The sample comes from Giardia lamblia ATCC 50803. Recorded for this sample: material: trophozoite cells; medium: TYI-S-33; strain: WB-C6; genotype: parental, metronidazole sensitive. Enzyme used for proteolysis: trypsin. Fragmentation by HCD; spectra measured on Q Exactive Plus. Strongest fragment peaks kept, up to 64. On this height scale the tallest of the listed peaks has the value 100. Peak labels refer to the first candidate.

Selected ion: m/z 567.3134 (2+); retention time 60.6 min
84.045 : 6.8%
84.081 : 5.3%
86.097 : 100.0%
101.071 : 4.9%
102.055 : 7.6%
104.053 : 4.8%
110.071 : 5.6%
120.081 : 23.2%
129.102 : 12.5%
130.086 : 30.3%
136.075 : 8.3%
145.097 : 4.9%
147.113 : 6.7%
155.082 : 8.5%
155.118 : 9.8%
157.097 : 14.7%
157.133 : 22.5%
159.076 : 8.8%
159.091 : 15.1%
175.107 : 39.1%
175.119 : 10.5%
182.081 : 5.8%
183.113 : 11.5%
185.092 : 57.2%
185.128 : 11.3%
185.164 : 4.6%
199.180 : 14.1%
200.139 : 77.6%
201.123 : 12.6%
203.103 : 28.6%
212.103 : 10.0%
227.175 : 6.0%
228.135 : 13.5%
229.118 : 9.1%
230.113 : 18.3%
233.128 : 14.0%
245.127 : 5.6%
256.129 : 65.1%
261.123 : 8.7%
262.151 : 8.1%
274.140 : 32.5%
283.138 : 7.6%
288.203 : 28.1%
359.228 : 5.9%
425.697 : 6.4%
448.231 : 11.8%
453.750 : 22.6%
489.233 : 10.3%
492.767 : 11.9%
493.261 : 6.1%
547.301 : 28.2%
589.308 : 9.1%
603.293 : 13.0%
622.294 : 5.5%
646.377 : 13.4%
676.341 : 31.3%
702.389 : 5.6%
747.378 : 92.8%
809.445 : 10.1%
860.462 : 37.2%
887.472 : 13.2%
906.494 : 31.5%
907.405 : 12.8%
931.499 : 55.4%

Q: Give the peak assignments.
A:
- 84.045: immonium E-H2O
- 84.081: immonium K-NH3
- 86.097: immonium L/I
- 102.055: immonium E
- 129.102: y1-H2O
- 130.086: y1-NH3
- 136.075: immonium Y
- 147.113: y1
- 200.139: a2
- 201.123: y2-NH3
- 228.135: b2
- 453.750: y8++
- 489.233: PYVE internal
- 646.377: y6
- 809.445: y7
- 906.494: y8

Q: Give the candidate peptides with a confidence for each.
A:
#1 NIPYVEISAK | 0.99

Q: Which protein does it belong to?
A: GTP-binding nuclear protein Ran (P38543, Giardia intestinalis), residues 156 to 165; it is shared, with other genes numbering 1.